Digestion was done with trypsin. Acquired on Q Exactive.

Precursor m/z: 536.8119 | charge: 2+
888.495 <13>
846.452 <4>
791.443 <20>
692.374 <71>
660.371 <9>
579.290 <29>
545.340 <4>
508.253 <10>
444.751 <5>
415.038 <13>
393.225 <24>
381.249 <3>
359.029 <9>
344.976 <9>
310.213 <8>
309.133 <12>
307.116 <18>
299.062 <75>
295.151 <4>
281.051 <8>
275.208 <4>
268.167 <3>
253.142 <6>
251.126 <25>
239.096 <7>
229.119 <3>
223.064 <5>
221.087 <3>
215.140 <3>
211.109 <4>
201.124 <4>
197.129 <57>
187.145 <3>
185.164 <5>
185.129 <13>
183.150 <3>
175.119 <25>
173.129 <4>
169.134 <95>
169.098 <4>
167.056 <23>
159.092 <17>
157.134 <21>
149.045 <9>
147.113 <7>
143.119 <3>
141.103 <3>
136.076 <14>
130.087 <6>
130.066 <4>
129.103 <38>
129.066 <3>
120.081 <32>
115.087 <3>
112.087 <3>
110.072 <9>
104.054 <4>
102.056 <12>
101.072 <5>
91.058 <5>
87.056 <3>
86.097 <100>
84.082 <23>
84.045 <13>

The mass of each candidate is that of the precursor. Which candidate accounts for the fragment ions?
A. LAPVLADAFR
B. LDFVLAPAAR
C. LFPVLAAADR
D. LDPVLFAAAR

A
Matched ions (b and y): 10 for A, 2 for B, 1 for C and 2 for D.

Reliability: very high, 99%
Peak identities:
  175.12 y1
  393.23 y3
  508.25 y4
  579.29 y5
  692.37 y6
  791.44 y7
  888.50 y8
  444.75 y8(2+)
  185.13 b2
  381.25 b4
  157.13 a2
  268.17 int APV
  310.21 int PVL
  86.10 immonium L/I
  112.09 immonium R-17
  120.08 immonium F